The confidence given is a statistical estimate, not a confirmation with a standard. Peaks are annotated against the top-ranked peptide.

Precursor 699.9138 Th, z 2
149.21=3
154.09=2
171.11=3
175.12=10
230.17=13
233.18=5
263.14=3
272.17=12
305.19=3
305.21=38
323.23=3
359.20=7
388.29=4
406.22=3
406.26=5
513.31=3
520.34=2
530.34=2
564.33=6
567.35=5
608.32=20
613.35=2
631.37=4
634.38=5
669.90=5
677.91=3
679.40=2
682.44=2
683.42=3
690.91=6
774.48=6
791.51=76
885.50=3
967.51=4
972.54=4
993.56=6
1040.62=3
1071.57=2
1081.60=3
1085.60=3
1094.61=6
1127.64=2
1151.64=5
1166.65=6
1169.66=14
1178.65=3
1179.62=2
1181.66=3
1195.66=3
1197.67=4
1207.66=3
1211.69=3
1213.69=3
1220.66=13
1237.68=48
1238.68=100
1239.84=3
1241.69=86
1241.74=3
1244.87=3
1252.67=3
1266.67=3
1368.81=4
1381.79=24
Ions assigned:
* 175.12 = y(1)
* 272.17 = y(2)
* 305.21 = intact tag
* 359.20 = y(3)
* 406.26 = b(1)
* 564.33 = b(5)²⁺
* 608.32 = b(3)
* 690.91 = parent-H2O²⁺
* 774.48 = y(4)-NH3
* 791.51 = y(4)
* 993.56 = y(6)
* 1040.62 = b(4)
Candidate peptides:
- (+304.21)-TSDK(+304.21)SPR (prob. 0.95)
Mods: a TMTpro tag on the N-terminus and a TMTpro tag on K4
Monoisotopic mass: 1397.8124 Da
Mass error: +0.5 ppm
Matched intensity: 30%
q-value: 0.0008
Organism: Mus musculus
Order taken from the database: S2-D3

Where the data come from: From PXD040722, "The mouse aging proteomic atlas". The analysed material came from Mus musculus. Sample details: strain: C57BL/6J; genotype: wild type; mixed in run: ages 6, 15, 24 and 30 months. Cleaved with trypsin. The mass spectrometer used for acquisition was Orbitrap Fusion Lumos.